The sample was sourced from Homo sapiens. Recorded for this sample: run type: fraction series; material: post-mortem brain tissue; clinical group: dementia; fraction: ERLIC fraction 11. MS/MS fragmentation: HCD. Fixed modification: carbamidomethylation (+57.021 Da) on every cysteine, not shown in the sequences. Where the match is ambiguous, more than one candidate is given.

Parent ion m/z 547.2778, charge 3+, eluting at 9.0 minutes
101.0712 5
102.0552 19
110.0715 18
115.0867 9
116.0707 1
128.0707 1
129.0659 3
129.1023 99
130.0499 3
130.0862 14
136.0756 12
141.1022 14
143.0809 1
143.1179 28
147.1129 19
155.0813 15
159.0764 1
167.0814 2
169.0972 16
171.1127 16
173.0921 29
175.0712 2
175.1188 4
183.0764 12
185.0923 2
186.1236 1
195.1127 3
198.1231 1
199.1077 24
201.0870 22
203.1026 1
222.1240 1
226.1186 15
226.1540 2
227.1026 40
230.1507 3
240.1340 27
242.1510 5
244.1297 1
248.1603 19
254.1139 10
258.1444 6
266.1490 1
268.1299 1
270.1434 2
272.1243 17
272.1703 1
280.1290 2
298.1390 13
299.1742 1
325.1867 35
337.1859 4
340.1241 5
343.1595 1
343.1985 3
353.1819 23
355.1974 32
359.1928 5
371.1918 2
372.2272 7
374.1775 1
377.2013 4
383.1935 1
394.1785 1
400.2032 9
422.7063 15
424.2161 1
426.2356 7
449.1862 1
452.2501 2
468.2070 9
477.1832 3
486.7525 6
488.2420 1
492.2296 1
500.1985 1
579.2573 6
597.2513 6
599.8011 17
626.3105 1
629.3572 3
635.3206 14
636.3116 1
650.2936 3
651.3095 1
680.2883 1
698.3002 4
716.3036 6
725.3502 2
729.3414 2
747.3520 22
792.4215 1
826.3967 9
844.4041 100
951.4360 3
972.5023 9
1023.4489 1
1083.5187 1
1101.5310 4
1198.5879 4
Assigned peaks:
ion	m/z
a1+	102.0552
int AA-CO	115.0867
y2-NH3++	116.0707
y1-H2O+	129.1023
y1-NH3+	130.0862
int AP-CO	141.1022
int AA	143.0809
int AV-CO	143.1179
y1+	147.1129
int AS	159.0764
int AP	169.0972
int AV	171.1127
a2+	173.0921
b2-H2O+	183.0764
int PP	195.1127
int PE-CO	199.1077
b2+	201.0870
int KP	226.1540
int PE	227.1026
y2-H2O+	230.1507
int EK-H2O	240.1340
int AAV	242.1510
a3+	244.1297
y2+	248.1603
b3-H2O+	254.1139
int EK	258.1444
int PPA	266.1490
b3+	272.1243
int APE-H2O	280.1290
int APE	298.1390
int PEK-H2O	337.1859
a4+	343.1985
b4-H2O+	353.1819
int PEK	355.1974
y3-H2O+	359.1928
b4+	371.1918
y7++	374.1775
y3+	377.2013
y8++	422.7063
b5-H2O+	424.2161
int APEK	426.2356
int PEKP	452.2501
int PPASD	468.2070
y9++	486.7525
y4+	492.2296
int PASDE	500.1985
y5+	579.2573
int PPASDE	597.2513
y11++	599.8011
y12-H2O++	626.3105
y12++	635.3206
y6+	650.2936
y7-H2O+	729.3414
y7+	747.3520
y8-H2O+	826.3967
y8+	844.4041
y9+	972.5023
y11+	1198.5879
Peptide matches:
1. EAAVAPEKPPASDETK, probability 99%
PTMs: none | Formula: C70H114N18O27 | Precursor error: +0.9 ppm | Share of listed intensity explained: 81% | Backbone bonds with an ion: 13 of 15 | Protein: Myristoylated alanine-rich C-kinase substrate (MARCKS, P29966) | Species: Homo sapiens | Observed mass: 1638.812 Da